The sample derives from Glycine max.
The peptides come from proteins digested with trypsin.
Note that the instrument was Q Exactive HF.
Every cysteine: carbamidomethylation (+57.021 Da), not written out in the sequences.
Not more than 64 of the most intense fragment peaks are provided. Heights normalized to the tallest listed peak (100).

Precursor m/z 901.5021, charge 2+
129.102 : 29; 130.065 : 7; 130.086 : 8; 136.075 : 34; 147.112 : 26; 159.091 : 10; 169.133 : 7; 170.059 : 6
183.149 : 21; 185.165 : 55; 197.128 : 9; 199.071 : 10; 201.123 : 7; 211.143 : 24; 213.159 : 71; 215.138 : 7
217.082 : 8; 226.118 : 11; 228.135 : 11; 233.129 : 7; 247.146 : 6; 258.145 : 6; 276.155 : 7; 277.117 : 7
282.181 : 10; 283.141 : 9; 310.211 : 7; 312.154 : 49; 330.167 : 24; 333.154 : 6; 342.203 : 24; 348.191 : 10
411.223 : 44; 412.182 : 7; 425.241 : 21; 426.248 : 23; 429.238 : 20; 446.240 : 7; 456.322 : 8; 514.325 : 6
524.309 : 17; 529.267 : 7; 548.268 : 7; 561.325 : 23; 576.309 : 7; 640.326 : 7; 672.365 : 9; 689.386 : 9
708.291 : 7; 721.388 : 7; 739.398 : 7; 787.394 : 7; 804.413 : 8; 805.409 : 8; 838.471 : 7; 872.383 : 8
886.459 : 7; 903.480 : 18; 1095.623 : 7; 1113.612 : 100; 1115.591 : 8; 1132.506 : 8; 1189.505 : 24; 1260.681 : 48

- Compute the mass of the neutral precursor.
  Neutral mass = 2 × (m/z − 1.00728) = 1800.990 Da.

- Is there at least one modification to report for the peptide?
  No, there is none to report.

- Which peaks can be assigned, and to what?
  1113.61 is b10; 213.16 is b2; 185.17 is a2; 312.15 is int LES-18; 1260.68 is y11; 411.22 is b4-18; 129.10 is y1-18; 147.11 is y1; 330.17 is int LES; 211.14 is int PI; 342.20 is b3; 561.33 is y5; 425.24 is int PIVD; 183.15 is int PI-28; 429.24 is b4; 903.48 is y8; 524.31 is b5-18; 348.19 is int SIF; 199.07 is int ES-18; 689.39 is b6; 672.37 is y6-17; 217.08 is int ES; 130.09 is y1-17; 804.41 is y7; 201.12 is int SI; 886.46 is y8-17; 640.33 is int PIVDQS; 1095.62 is b10-18; 310.21 is int PIV; 276.16 is y2; 787.39 is y7-17; 258.15 is y2-18

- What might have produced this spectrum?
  {"VLESIFPIVDQSVVEK": "99%"}

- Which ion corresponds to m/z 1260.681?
  The ion y11 accounts for m/z 1260.681: the last 11 residues (FPIVDQSVVEK), charge 1+.

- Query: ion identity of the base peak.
  m/z 1113.612 is b10: the first 10 residues (VLESIFPIVD), charge 1+.

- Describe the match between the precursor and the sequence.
  That is an error of +1.3 ppm, since the calculated m/z is 901.5009.